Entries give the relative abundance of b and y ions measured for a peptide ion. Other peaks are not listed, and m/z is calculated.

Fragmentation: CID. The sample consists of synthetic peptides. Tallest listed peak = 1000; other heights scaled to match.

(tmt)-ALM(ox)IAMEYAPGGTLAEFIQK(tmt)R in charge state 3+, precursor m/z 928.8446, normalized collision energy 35
301.207: 60 [b1], 414.291: 90 [b2], 460.798: 80 [y5²⁺], 525.319: 10 [y6²⁺], 532.377: 10 [y2], 560.837: 60 [y7²⁺], 561.327: 100 [b3], 617.379: 30 [y8²⁺],
660.435: 50 [y3], 667.903: 40 [y9²⁺], 674.411: 110 [b4], 696.414: 40 [y10²⁺], 724.925: 50 [y11²⁺], 745.448: 180 [b5], 773.519: 1000 [y4], 808.970: 260 [y13²⁺],
876.488: 140 [b6], 890.501: 380 [y14²⁺], 920.588: 70 [y5], 955.023: 150 [y15²⁺], 1005.531: 180 [b7], 1020.543: 250 [y16²⁺], 1049.630: 60 [y6], 1056.062: 130 [y17²⁺],
1112.604: 170 [y18²⁺], 1120.668: 80 [y7], 1168.594: 100 [b8], 1186.121: 90 [y19²⁺], 1233.752: 70 [y8], 1239.631: 270 [b9], 1242.663: 90 [y20²⁺], 1305.707: 260 [b20²⁺],
1334.799: 30 [y9], 1391.821: 30 [y10], 1393.706: 10 [b11], 1448.842: 30 [y11], 1545.895: 210 [y12], 1616.932: 30 [y13]

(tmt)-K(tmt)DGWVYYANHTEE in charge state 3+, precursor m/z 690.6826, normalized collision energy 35
294.218: 37 [b1²⁺], 351.731: 342 [b2²⁺], 378.151: 24 [y3], 380.242: 12 [b3²⁺], 432.180: 37 [y7²⁺], 473.282: 134 [b4²⁺], 513.712: 12 [y8²⁺], 515.210: 49 [y4],
522.816: 207 [b5²⁺], 587.428: 159 [b1], 604.347: 305 [b6²⁺], 702.455: 37 [b2], 721.398: 317 [b8²⁺], 759.477: 12 [b3], 778.419: 1000 [b9²⁺], 846.949: 256 [b10²⁺],
863.353: 24 [y7], 897.472: 49 [b11²⁺], 961.994: 49 [b12²⁺], 1026.416: 37 [y8], 1044.624: 12 [b5], 1207.688: 12 [b6], 1368.585: 49 [y11]

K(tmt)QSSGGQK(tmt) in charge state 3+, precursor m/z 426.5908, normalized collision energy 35
188.642: 28 [y1²⁺], 243.666: 222 [b2²⁺], 252.671: 139 [y2²⁺], 281.182: 361 [y3²⁺], 287.182: 56 [b3²⁺], 309.692: 306 [y4²⁺], 330.698: 278 [b4²⁺], 353.208: 333 [y5²⁺],
359.208: 306 [b5²⁺], 376.276: 889 [y1], 387.719: 750 [b6²⁺], 396.724: 778 [y6²⁺], 451.748: 1000 [b7²⁺], 460.754: 28 [y7²⁺], 486.324: 306 [b2], 504.334: 278 [y2],
561.356: 417 [y3], 573.356: 139 [b3], 618.377: 333 [y4], 660.388: 167 [b4], 705.409: 28 [y5], 717.409: 194 [b5], 774.431: 83 [b6], 792.441: 28 [y6]

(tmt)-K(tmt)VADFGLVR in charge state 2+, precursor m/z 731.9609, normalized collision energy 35
436.784: 50 [b4²⁺], 538.829: 50 [b6²⁺], 587.428: 70 [b1], 591.361: 1000 [y5], 595.371: 110 [b7²⁺], 644.905: 90 [b8²⁺], 686.497: 40 [b2], 706.388: 20 [y6],
757.534: 20 [b3], 777.425: 20 [y7], 872.561: 920 [b4], 876.494: 50 [y8], 1019.629: 10 [b5], 1076.651: 20 [b6], 1189.734: 40 [b7], 1288.803: 70 [b8]